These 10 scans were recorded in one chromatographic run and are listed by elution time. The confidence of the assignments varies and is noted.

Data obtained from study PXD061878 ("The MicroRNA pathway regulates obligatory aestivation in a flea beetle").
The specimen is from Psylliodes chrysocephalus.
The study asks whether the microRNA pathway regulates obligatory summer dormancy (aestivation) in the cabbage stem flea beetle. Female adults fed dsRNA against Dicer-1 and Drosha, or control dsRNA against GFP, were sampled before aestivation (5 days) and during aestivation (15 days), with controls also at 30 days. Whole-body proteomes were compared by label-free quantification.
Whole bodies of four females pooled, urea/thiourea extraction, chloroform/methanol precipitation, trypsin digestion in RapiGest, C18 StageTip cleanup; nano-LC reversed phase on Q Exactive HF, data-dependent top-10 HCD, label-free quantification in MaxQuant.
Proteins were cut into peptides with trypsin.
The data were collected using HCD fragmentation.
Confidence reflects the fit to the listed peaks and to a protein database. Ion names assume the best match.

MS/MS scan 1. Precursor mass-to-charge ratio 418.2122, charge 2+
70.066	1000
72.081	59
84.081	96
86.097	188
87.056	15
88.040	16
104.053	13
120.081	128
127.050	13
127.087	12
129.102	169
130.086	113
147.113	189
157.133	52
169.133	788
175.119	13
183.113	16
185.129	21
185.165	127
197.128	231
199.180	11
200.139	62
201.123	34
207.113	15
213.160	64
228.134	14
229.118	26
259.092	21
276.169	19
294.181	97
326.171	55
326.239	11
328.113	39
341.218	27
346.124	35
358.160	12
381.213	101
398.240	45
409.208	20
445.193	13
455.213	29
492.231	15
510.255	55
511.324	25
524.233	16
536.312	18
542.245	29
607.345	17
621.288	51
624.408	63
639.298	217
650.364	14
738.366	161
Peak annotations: 147.113 -> y1 +K, 294.181 -> y2 +F, 381.213 -> y3 +S, 510.255 -> y4 +E, 639.298 -> y5 +E, 738.366 -> y6 +V, 197.128 -> b2 +PV, 326.171 -> b3 +E, 455.213 -> b4 +E, 542.245 -> b5 +S, 129.102 -> y1-H2O, 130.086 -> y1-NH3, 276.169 -> y2-H2O, 621.288 -> y5-H2O, 524.233 -> b5-H2O, 169.133 -> a2, 409.208 -> p-H2O++, 201.123 -> int VE-CO, 229.118 -> int VE, 259.092 -> int EE, 328.113 -> int EES-H2O, 346.124 -> int EES, 358.160 -> int VEE, 445.193 -> int VEES, 70.066 -> imm(P), 72.081 -> imm(V), 84.081 -> imm(K-NH3), 120.081 -> imm(F)
Proposed peptides: {"PVEESFK": "secure, 99%"}
Order taken from the database: none

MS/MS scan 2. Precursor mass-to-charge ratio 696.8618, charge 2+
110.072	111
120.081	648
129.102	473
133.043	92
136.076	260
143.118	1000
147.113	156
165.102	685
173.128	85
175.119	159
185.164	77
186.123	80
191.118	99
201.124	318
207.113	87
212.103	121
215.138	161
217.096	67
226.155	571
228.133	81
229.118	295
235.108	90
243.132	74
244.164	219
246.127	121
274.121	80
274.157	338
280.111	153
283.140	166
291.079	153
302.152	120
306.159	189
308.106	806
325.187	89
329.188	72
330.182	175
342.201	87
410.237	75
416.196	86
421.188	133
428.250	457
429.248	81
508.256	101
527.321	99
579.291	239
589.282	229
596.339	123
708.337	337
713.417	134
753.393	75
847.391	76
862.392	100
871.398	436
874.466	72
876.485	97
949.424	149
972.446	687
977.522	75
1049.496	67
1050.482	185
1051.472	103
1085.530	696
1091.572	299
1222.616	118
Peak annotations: 147.113 -> y1 +K, 244.164 -> y2 +P, 428.250 -> y4 +PS, 527.321 -> y5 +V, 713.417 -> y7 +SV, 876.485 -> y8 +Y, 977.522 -> y9 +T, 1091.572 -> y10 +N, 1222.616 -> y11 +M, 302.152 -> b2 +(+57.02)-IM, 416.196 -> b3 +N, 129.102 -> y1-H2O, 226.155 -> y2-H2O, 410.237 -> y4-H2O, 143.118 -> a1, 274.157 -> a2, 136.076 -> imm(Y)
Proposed peptides: {"(+57.02)-IMNTYSVVPSPK": "probable, 90%"}
Order taken from the database: S6-V7, P9-S10

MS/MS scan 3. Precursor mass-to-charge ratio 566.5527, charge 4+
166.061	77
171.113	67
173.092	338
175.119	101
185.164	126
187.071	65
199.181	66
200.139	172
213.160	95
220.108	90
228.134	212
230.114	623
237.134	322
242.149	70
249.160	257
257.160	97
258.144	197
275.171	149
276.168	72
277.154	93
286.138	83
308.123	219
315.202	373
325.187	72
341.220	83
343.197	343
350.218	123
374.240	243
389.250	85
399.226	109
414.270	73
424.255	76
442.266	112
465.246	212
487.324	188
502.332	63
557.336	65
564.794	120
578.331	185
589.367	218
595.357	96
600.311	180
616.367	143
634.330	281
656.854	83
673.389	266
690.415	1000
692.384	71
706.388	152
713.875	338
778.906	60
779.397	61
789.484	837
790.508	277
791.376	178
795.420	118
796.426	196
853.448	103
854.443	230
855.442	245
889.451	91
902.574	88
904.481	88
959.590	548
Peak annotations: 275.171 -> y2 +QK, 374.240 -> y3 +V, 487.324 -> y4 +I, 616.367 -> y5 +E, 673.389 -> y6 +G, 778.906 -> y14++, 237.134 -> b2 +VH, 350.218 -> b3 +L, 465.246 -> b4 +D, 578.331 -> b5 +I, 706.388 -> b6 +Q, 564.794 -> b10++, 600.311 -> b11++ +A, 656.854 -> b12++ +I, 713.875 -> b13++ +N, 257.160 -> y2-H2O, 258.144 -> y2-NH3, 286.138 -> int VGE, 341.220 -> int IQV, 399.226 -> int GEIV
Proposed peptides: {"VHLDIQVGEHAINYGEIVQK at M+1": "secure, 99%"}
Order taken from the database: V1-H2, V7-H10, Q19-K20

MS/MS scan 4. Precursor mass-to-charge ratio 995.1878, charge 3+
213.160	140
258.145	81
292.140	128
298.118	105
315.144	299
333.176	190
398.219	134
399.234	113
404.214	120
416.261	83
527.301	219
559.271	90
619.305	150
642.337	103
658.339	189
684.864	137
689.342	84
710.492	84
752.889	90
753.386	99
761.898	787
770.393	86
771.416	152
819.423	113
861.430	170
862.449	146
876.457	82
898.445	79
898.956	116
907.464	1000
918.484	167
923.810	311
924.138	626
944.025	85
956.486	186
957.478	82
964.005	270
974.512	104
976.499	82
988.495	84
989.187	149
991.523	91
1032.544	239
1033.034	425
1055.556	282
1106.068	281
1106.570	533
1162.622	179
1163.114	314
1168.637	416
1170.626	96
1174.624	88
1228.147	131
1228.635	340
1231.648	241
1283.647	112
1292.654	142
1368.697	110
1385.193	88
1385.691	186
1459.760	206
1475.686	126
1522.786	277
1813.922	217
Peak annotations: 333.176 -> y3 +GEK, 404.214 -> y4 +A, 619.305 -> y6 +NT, 861.430 -> y8 +LE, 974.512 -> y9 +L, 1174.624 -> y11 +SL, 1231.648 -> y12 +G, 1368.697 -> y13 +H, 684.864 -> y13++, 1522.786 -> y15 +PG, 761.898 -> y15++, 1813.922 -> y18 +PGH, 907.464 -> y18++, 964.005 -> y19++ +I, 1032.544 -> y20++ +H, 1106.068 -> y21++ +F, 1162.622 -> y22++ +L, 1228.147 -> y23++ +M, 1385.193 -> y25++ +WQ, 213.160 -> b2 +VI, 399.234 -> b3 +W, 527.301 -> b4 +Q, 658.339 -> b5 +M, 771.416 -> b6 +L, 918.484 -> b7 +F, 1055.556 -> b8 +H, 1168.637 -> b9 +I, 1459.760 -> b12 +PGH, 258.145 -> y2-H2O, 956.486 -> y9-H2O, 957.478 -> y9-NH3, 752.889 -> y15-H2O++, 753.386 -> y15-NH3++, 898.445 -> y18-H2O++, 898.956 -> y18-NH3++, 1283.647 -> y24-NH3++, 770.393 -> b13-NH3++, 292.140 -> int PGH, 315.144 -> int WQ, 398.219 -> int LFH, 559.271 -> int IWQM, 1106.570 -> y21++ isotope, 1163.114 -> y22++ isotope, 1385.691 -> y25++ isotope
Proposed peptides: {"VIWQMLFHIPGHPGHGSLLLENTAGEK at M+2": "secure, 99%"}
Order taken from the database: V1-I2, P10-H12, P13-G14, S17-L18, L20-E21, N22-T23, G25-K27

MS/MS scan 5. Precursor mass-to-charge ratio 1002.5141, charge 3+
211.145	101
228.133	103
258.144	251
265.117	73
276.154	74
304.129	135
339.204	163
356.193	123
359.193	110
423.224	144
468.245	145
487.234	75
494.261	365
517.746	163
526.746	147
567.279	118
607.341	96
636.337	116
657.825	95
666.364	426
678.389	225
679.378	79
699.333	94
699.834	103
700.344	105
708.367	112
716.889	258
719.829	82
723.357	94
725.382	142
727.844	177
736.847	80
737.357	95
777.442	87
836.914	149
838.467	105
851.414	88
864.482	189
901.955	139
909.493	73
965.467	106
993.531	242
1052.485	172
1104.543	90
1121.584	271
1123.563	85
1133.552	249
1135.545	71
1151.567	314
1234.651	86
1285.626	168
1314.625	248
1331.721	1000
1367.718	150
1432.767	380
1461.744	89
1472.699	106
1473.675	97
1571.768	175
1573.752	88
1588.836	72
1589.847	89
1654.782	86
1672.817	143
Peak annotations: 276.154 -> y2 +EK, 423.224 -> y3 +F, 494.261 -> y4 +A, 607.341 -> y5 +I, 678.389 -> y6 +A, 777.442 -> y7 +V, 864.482 -> y8 +S, 993.531 -> y9 +E, 1121.584 -> y10 +Q, 1234.651 -> y11 +I, 1331.721 -> y12 +P, 666.364 -> y12++, 1432.767 -> y13 +T, 716.889 -> y13++, 1588.836 -> y15 +GV, 228.133 -> b2 +NL, 356.193 -> b3 +Q, 487.234 -> b4 +M, 723.357 -> b6 +VH, 851.414 -> b7 +Q, 965.467 -> b8 +N, 1052.485 -> b9 +S, 526.746 -> b9++, 1151.567 -> b10 +V, 1314.625 -> b11 +Y, 657.825 -> b11++, 1472.699 -> b13 +TG, 736.847 -> b13++, 1571.768 -> b14 +V, 1672.817 -> b15 +T, 836.914 -> b15++, 258.144 -> y2-H2O, 1104.543 -> y10-NH3, 708.367 -> y13-NH3++, 517.746 -> b9-H2O++, 1133.552 -> b10-H2O, 567.279 -> b10-H2O++, 699.333 -> b12-H2O++, 699.834 -> b12-NH3++, 727.844 -> b13-H2O++, 1654.782 -> b15-H2O, 1123.563 -> a10, 211.145 -> int PI, 265.117 -> int YT, 339.204 -> int PIQ, 359.193 -> int TGVT, 468.245 -> int PIQE, 1589.847 -> y15 isotope
Proposed peptides: {"NLQMVHQNSVYTGVTPIQESVAIAFEK at M+2": "secure, 99%"}
Order taken from the database: N1-L2, V5-H6, E26-K27

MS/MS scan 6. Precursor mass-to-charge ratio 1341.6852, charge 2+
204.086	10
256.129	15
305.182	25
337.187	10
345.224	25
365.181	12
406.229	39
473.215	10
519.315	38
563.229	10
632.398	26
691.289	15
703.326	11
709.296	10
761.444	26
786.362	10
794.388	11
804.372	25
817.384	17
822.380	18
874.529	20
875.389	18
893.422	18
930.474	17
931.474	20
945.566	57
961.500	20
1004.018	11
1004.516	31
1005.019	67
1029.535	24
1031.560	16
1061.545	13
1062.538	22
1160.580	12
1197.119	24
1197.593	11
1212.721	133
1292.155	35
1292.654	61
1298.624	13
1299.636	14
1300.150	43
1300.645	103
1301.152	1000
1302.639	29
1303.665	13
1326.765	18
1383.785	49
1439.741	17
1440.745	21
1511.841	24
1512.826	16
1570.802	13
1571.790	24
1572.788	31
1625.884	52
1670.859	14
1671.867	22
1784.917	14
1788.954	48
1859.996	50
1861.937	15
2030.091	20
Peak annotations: 305.182 -> y3 +SAK, 406.229 -> y4 +T, 519.315 -> y5 +L, 632.398 -> y6 +I, 761.444 -> y7 +E, 874.529 -> y8 +L, 945.566 -> y9 +A, 1212.721 -> y12 +PGI, 1326.765 -> y13 +N, 1383.785 -> y14 +G, 1511.841 -> y15 +Q, 1625.884 -> y16 +N, 1788.954 -> y17 +Y, 1859.996 -> y18 +A, 2030.091 -> y20 +GL, 709.296 -> b7, 822.380 -> b8 +L, 893.422 -> b9 +A, 256.129 -> b3-H2O, 563.229 -> b5-H2O, 691.289 -> b7-H2O, 804.372 -> b8-H2O, 794.388 -> a8
Proposed peptides: {"ATTFC(+57.02)AGLAYNQGNPGIALEILTSAK at M+1": "secure, 99%"}
Order taken from the database: A1-A6, P15-I17, S24-K26

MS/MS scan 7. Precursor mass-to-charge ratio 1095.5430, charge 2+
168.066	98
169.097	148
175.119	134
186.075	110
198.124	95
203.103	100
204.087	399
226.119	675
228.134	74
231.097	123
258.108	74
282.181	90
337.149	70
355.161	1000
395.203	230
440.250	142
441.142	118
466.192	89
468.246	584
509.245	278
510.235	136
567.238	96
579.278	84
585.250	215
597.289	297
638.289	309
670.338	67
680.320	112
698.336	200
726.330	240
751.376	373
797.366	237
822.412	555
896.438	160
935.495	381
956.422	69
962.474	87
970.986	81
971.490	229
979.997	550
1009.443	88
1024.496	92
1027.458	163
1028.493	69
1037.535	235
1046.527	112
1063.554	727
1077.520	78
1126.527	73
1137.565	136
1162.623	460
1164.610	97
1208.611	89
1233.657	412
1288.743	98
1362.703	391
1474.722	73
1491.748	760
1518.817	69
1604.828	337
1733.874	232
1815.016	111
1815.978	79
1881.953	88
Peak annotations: 175.119 -> y1 +R, 395.203 -> y3 +GY, 509.245 -> y4 +N, 638.289 -> y5 +E, 751.376 -> y6 +L, 822.412 -> y7 +A, 935.495 -> y8 +L, 1063.554 -> y9 +Q, 1162.623 -> y10 +V, 1233.657 -> y11 +A, 1362.703 -> y12 +E, 1491.748 -> y13 +E, 1604.828 -> y14 +I, 1733.874 -> y15 +E, 979.997 -> y17++ +PQ, 231.097 -> b2 +TE, 585.250 -> b5 +PQE, 698.336 -> b6 +I, 956.422 -> b8 +EE, 1027.458 -> b9 +A, 1126.527 -> b10 +V, 1046.527 -> y9-NH3, 1474.722 -> y13-NH3, 970.986 -> y17-H2O++, 971.490 -> y17-NH3++, 567.238 -> b5-H2O, 680.320 -> b6-H2O, 1009.443 -> b9-H2O, 203.103 -> a2, 670.338 -> a6, 198.124 -> int PQ-CO, 226.119 -> int PQ, 228.134 -> int VQ, 258.108 -> int QE, 337.149 -> int EPQ-H2O, 355.161 -> int EPQ, 468.246 -> int PQEI, 597.289 -> int PQEIE, 726.330 -> int PQEIEE
Proposed peptides: {"TEPQEIEEAVQLALENGYR at M+1": "secure, 99%"}
Order taken from the database: T1-E2, P3-Q4, G17-Y18

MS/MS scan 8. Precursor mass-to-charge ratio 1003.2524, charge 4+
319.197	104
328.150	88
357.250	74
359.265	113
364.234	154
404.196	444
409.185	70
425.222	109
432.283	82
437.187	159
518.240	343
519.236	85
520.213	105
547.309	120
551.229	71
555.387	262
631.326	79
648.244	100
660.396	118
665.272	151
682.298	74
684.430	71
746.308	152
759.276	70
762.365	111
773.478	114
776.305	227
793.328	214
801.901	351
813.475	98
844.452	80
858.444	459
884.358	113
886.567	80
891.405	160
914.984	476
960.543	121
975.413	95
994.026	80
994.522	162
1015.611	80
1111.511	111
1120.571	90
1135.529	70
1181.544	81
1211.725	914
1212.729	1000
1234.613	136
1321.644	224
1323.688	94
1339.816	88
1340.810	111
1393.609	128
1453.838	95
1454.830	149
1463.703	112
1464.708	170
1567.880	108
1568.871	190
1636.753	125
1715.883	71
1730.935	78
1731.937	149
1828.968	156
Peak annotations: 359.265 -> y3 +IVK, 555.387 -> y5 +PV, 684.430 -> y6 +E, 813.475 -> y7 +E, 960.543 -> y8 +F, 1120.571 -> y9 +C(+57.02), 1234.613 -> y10 +N, 1321.644 -> y11 +S, 364.234 -> b3 +IHL, 801.901 -> b14++, 1715.883 -> b15 +I, 858.444 -> b15++, 1828.968 -> b16 +I, 914.984 -> b16++, 328.150 -> int PTE
Proposed peptides: {"IHLPSLHIFGENDEIIPTEMSEALSNC(+57.02)FEEPVIVK at M+2": "probable, 90%"}
Order taken from the database: I1-L3, P4-E14, P17-L24, P31-V32, I33-K35

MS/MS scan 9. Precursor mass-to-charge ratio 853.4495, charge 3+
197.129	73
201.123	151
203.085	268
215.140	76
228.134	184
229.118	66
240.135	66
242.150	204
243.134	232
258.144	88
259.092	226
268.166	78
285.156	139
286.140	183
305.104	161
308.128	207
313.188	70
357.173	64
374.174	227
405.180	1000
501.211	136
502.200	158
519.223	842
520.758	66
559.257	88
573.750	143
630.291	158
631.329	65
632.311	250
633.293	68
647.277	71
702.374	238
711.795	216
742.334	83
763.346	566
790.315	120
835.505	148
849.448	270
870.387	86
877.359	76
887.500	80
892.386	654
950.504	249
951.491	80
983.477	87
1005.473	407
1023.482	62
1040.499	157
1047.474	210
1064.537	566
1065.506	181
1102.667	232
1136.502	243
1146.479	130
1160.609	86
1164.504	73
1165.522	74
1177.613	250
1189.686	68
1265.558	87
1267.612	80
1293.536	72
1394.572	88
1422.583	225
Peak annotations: 631.329 -> y5, 702.374 -> y6 +A, 849.448 -> y7 +F, 950.504 -> y8 +T, 1064.537 -> y9 +N, 1177.613 -> y10 +L, 286.140 -> b3 +N(+0.98)GI, 742.334 -> b7, 870.387 -> b8 +Q, 983.477 -> b9 +L, 1040.499 -> b10 +G, 1267.612 -> b12 +VQ, 1160.609 -> y10-NH3, 1023.482 -> b10-NH3, 258.144 -> a3, 285.156 -> int GVQ
Proposed peptides: {"N(+0.98)GIVNNEQLGVQILNTFANEQLK at M+1": "uncertain, 55%", "NGIVN(+0.98)NEQLGVQILNTFANEQLK at M+1": "outside chance, 20%", "NGIVNN(+0.98)EQLGVQILNTFANEQLK at M+1": "outside chance, 15%"}

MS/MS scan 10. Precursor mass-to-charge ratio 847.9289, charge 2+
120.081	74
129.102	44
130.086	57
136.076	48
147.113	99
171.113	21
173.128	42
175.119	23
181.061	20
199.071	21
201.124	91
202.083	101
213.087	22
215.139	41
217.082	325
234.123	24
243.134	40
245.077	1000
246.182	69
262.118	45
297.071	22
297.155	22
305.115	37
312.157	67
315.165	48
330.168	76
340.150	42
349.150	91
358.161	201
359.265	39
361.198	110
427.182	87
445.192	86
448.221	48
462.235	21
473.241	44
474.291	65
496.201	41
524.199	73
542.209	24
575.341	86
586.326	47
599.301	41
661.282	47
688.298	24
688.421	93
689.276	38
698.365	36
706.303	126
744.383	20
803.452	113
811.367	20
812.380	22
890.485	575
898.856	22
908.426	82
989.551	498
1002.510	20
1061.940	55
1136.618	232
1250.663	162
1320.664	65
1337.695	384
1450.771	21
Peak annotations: 147.113 -> y1 +K, 246.182 -> y2 +V, 359.265 -> y3 +L, 474.291 -> y4 +S(+27.99), 575.341 -> y5 +T, 688.421 -> y6 +L, 803.452 -> y7 +D, 890.485 -> y8 +S, 989.551 -> y9 +V, 1136.618 -> y10 +F, 1250.663 -> y11 +N, 1337.695 -> y12 +S, 1450.771 -> y13 +I, 245.077 -> b2 +DE, 358.161 -> b3 +I, 445.192 -> b4 +S, 706.303 -> b6 +NF, 129.102 -> y1-H2O, 130.086 -> y1-NH3, 1320.664 -> y12-NH3, 340.150 -> b3-H2O, 427.182 -> b4-H2O, 542.209 -> b5-NH3, 688.298 -> b6-H2O, 689.276 -> b6-NH3, 217.082 -> a2, 330.168 -> a3, 173.128 -> int IS-CO, 201.124 -> int IS, 202.083 -> int SN, 215.139 -> int LT, 234.123 -> int NF-CO, 243.134 -> int EI, 262.118 -> int NF, 297.155 -> int ISN-H2O, 315.165 -> int ISN, 349.150 -> int SNF, 448.221 -> int SNFV, 462.235 -> int ISNF, 120.081 -> imm(F)
Proposed peptides: {"DEISNFVSDLTS(+27.99)LVK": "probable, 90%"}
Order taken from the database: D1-E2